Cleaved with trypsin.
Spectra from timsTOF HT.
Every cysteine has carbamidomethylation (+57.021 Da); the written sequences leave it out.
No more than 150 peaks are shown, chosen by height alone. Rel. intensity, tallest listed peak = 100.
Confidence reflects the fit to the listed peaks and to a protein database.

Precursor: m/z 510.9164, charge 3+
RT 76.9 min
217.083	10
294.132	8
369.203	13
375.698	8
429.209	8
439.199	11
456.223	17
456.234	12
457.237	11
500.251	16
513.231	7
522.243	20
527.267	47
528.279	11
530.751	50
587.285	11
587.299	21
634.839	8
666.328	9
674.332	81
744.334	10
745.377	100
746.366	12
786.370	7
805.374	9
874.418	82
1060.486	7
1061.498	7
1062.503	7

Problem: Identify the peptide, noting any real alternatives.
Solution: DEILWEAFASGHR
Confidence: confident, 99%

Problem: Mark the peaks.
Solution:
ion	m/z
a2	217.083
y3	369.203
y4-NH3	439.199
y4	456.234
internal LWEA	500.251
y9-NH3 2+	522.243
y5	527.267
y9 2+	530.751
y10 2+	587.299
y11-H2O 2+	634.839
y6	674.332
y7	745.377
b6	786.370
y8	874.418
y9	1060.486
y9 13C	1061.498
y9 13C2	1062.503